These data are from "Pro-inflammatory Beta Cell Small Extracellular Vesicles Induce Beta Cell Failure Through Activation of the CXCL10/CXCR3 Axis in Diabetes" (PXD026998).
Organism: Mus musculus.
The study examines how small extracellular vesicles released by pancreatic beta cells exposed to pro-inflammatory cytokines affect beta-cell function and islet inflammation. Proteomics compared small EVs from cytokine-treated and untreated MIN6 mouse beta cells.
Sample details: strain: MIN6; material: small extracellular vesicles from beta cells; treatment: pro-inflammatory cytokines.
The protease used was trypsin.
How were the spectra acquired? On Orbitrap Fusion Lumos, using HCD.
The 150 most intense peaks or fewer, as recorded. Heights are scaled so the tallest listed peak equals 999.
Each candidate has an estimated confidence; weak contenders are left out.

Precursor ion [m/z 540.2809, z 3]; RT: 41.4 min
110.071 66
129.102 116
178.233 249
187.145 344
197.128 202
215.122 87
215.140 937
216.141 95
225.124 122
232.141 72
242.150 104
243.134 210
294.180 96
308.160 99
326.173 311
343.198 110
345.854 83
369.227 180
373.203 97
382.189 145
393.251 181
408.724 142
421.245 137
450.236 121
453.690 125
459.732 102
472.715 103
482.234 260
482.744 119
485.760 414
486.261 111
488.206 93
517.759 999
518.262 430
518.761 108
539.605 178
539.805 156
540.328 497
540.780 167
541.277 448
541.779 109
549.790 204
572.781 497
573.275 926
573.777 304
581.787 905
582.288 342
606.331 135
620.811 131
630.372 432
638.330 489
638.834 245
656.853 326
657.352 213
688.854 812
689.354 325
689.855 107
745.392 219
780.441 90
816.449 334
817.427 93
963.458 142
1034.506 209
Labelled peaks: 232.141 y2+ +GR | 630.372 y6+ | 745.392 y7+ +D | 373.203 y7++ | 408.724 y8++ +A | 482.234 y9++ +M[+15.9949] | 1034.506 y10+ +A | 517.759 y10++ | 581.787 y11++ +Q | 638.330 y12++ +L | 688.854 y13++ +T | 243.134 b2+ +EL | 450.236 y9-CH4SO++ | 485.760 y10-CH4SO++ | 549.790 y11-CH4SO++ | 572.781 y11-H2O++ | 573.275 y11-NH3++ | 606.331 y12-CH4SO++ | 656.853 y13-CH4SO++ | 225.124 b2-H2O+ | 326.173 b3-H2O+ | 215.140 a2+ | 242.150 int. LQ | 343.198 int. TLQ | 216.141 a2+ 13C | 486.261 y10-CH4SO++ 13C | 518.262 y10++ 13C | 518.761 y10++ 13C2 | 573.777 y11-NH3++ 13C | 582.288 y11++ 13C | 638.834 y12++ 13C | 657.352 y13-CH4SO++ 13C | 689.354 y13++ 13C | 689.855 y13++ 13C2
Peptide matches:
1. ELTLQAM[+15.9949]ADGVNKGR [very high]
Modifications: oxidation on M7
Chemical formula: C66H115N21O24S
Intensity explained: 70%
From protein: Neuroendocrine convertase 2 (Pcsk2, P21661)
Neutral mass: 1617.821 Da
Order not shown by the fragments: E1-L2, G10-K13, G14-R15